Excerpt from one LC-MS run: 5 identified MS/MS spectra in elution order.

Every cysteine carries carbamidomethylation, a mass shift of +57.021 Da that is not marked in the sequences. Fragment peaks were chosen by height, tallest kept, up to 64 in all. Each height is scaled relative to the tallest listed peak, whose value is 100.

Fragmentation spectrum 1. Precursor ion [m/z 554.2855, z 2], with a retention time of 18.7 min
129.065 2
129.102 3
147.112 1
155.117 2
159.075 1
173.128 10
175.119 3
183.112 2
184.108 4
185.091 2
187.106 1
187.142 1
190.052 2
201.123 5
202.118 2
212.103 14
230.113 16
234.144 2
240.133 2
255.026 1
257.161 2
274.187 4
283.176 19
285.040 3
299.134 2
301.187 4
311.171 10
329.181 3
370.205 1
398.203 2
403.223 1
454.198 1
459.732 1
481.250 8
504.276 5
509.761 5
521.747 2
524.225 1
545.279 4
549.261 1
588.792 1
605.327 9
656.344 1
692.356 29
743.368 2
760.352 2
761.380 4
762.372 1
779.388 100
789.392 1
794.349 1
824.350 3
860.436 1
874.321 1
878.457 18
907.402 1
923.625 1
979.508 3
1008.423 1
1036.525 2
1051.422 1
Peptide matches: {"AGTVSSTTEVR": "99%"}
Error: -0.3 ppm
Peak identities: b2 = 129.065, internal GT = 159.075, internal TV-CO = 173.128, y1 = 175.119, internal TV-H2O = 183.112, internal VS = 187.106, internal TV = 201.123, a3 = 202.118, b3-H2O = 212.103, b3 = 230.113, y2-NH3 = 257.161, y2 = 274.187, a4 = 301.187, b4-H2O = 311.171, b4 = 329.181, b5-H2O = 398.203, y9-H2O++ = 481.250, y4 = 504.276, y10-H2O++ = 509.761, p-H2O++ = 545.279, y5 = 605.327, y6 = 692.356, y7-H2O = 761.380, y7 = 779.388, y8 = 878.457, y9 = 979.508, y10 = 1036.525

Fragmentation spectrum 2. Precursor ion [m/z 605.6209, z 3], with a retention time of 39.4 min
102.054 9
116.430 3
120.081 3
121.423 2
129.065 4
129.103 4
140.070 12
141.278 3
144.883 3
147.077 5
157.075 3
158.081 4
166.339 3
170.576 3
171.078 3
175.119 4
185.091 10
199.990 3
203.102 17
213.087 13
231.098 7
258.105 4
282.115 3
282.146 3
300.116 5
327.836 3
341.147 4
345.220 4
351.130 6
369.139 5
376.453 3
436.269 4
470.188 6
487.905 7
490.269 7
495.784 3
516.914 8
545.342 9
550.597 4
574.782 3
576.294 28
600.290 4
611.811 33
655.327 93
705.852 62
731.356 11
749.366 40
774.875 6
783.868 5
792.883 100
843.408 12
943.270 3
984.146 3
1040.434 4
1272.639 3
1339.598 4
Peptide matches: {"ETSSTSAGDRYDSLLGR": "99%"}
Error: -1.9 ppm
Peak identities: a1 = 102.054, internal AG = 129.065, y1 = 175.119, a2 = 203.102, b2-H2O = 213.087, b2 = 231.098, b3-H2O = 300.116, y3 = 345.220, y8++ = 490.269, y5 = 545.342, y10++ = 576.294, y11++ = 611.811, y12++ = 655.327, y13++ = 705.852, y14++ = 749.366, y15++ = 792.883, y16++ = 843.408

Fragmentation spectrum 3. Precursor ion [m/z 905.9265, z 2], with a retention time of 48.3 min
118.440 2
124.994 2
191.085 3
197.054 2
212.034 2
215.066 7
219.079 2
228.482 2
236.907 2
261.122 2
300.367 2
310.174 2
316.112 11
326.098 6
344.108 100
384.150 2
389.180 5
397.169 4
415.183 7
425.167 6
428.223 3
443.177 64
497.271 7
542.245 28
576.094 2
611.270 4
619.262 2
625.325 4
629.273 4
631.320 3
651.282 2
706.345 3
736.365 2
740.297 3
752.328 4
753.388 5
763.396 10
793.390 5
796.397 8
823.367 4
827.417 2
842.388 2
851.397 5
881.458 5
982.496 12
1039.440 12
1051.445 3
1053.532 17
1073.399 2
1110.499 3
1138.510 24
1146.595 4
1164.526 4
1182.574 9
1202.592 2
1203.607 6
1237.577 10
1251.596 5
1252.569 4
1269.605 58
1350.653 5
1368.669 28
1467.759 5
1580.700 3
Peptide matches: {"(+42.01)-DGEVVSEATQQQHEVL": "99%"}
Error: +0.2 ppm
Peak identities: b2-H2O = 197.054, b2 = 215.066, a3 = 316.112, b3-H2O = 326.098, b3 = 344.108, a4 = 415.183, b4-H2O = 425.167, b4 = 443.177, y4 = 497.271, b5 = 542.245, b6-H2O = 611.270, y5 = 625.325, b6 = 629.273, y6-NH3 = 736.365, y6 = 753.388, y15++ = 827.417, y8 = 982.496, y9 = 1053.532, y10 = 1182.574, y11-H2O = 1251.596, y11-NH3 = 1252.569, y11 = 1269.605, y12-H2O = 1350.653, y12 = 1368.669, y13 = 1467.759

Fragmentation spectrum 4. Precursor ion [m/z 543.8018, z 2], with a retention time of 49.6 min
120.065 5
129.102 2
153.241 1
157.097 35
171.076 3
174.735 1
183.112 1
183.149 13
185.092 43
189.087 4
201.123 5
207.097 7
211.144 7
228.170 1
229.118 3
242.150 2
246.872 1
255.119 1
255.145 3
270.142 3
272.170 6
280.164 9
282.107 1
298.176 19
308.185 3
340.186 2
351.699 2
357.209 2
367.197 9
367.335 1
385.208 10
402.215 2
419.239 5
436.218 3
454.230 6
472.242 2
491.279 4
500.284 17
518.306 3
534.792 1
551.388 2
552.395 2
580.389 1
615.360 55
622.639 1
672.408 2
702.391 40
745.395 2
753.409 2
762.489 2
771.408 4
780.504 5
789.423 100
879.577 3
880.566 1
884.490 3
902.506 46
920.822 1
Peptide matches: {"SPLSSPVFPR": "99%"}
Error: +1.9 ppm
Peak identities: a2 = 157.097, internal LS-H2O = 183.112, internal PL-CO = 183.149, b2 = 185.092, internal LS = 201.123, internal PL = 211.144, y2-NH3 = 255.145, y2 = 272.170, b3-H2O = 280.164, b3 = 298.176, y5++ = 308.185, y6++ = 351.699, a4 = 357.209, b4-H2O = 367.197, b4 = 385.208, y3-NH3 = 402.215, y3 = 419.239, b5-H2O = 454.230, b5 = 472.242, y9-H2O++ = 491.279, y9++ = 500.284, y4 = 518.306, p-H2O++ = 534.792, y5 = 615.360, y6 = 702.391, y7-H2O = 771.408, y7 = 789.423, y8-H2O = 884.490, y8 = 902.506

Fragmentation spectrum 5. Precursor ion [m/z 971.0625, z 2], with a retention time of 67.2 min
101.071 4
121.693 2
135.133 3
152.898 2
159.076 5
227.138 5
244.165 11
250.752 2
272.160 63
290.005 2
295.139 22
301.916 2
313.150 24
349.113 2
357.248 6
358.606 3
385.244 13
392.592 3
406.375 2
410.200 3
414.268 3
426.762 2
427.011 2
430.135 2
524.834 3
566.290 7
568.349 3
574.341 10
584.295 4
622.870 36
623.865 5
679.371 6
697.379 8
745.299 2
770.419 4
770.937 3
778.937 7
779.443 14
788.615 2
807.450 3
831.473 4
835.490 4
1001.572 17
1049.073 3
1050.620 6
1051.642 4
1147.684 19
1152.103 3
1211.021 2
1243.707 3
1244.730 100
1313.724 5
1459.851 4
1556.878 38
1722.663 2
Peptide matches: {"SALLPSQPPPAAVNALGLPK": "99%"}
Error: +0.5 ppm
Peak identities: Imm-Q = 101.071, b2 = 159.076, y2-NH3 = 227.138, y2 = 244.165, b3 = 272.160, internal PSQ-H2O = 295.139, internal PSQ = 313.150, y3 = 357.248, b4 = 385.244, internal PSQP = 410.200, y4 = 414.268, y12++ = 574.341, y13++ = 622.870, b7-H2O = 679.371, b7 = 697.379, y16-NH3++ = 770.419, y16++ = 778.937, y17++ = 835.490, y11 = 1050.620, y12 = 1147.684, y13 = 1244.730, y16 = 1556.878

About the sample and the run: Sampled organism(s): Homo sapiens. Ion dissociation was performed by HCD.